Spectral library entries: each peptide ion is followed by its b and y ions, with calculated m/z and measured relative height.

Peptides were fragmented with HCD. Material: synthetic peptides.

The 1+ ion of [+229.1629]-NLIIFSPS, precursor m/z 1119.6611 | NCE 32
203.10	3	y2
290.13	2	y3
344.21	23	b1
457.30	64	b2
570.38	100	b3
683.47	77	b4
830.53	44	b5
917.57	37	b6

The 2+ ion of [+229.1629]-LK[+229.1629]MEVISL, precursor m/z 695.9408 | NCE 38
132.10	2	y1
219.13	9	y2
343.25	4	b1
480.80	100	b4^2
530.34	86	b5^2
586.88	49	b6^2
630.39	21	b7^2
700.51	2	b2
831.55	2	b3
960.60	7	b4
1048.63	2	y7
1059.66	7	b5
1172.75	2	b6

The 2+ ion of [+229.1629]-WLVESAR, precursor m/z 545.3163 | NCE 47
175.12	100	y1
246.16	12	y2
333.19	43	y3
416.25	65	b1
462.23	9	y4
529.33	68	b2
561.30	10	y5
628.40	26	b3
674.38	12	y6
757.44	16	b4
844.48	3	b5

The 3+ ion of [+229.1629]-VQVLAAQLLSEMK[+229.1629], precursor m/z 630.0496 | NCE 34
329.24	3	b1
376.28	48	y1
457.30	4	b2
507.32	65	y2
556.37	26	b3
636.36	34	y3
669.45	39	b4
723.39	100	y4
740.49	57	b5
811.52	26	b6
836.47	39	y5
939.58	64	b7
949.56	9	y6
1052.67	13	b8
1077.62	2	y7

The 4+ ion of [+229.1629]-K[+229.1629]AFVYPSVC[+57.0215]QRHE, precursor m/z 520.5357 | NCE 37
148.06	7	y1
285.12	7	y2
294.22	4	b1^2
329.74	11	b2^2
365.16	5	y5^2
403.27	74	b3^2
414.69	2	y6^2
441.22	4	y3
452.80	100	b4^2
458.21	2	y7^2
506.74	5	y8^2
534.34	97	b5^2
569.28	11	y4
582.86	3	b6^2
587.43	1	b1
599.01	5	b11^3
626.38	24	b7^2
675.91	1	b8^2
729.31	38	y5
805.53	3	b3
828.38	12	y6
904.60	5	b4
915.41	12	y7
1012.46	10	y8
1067.67	3	b5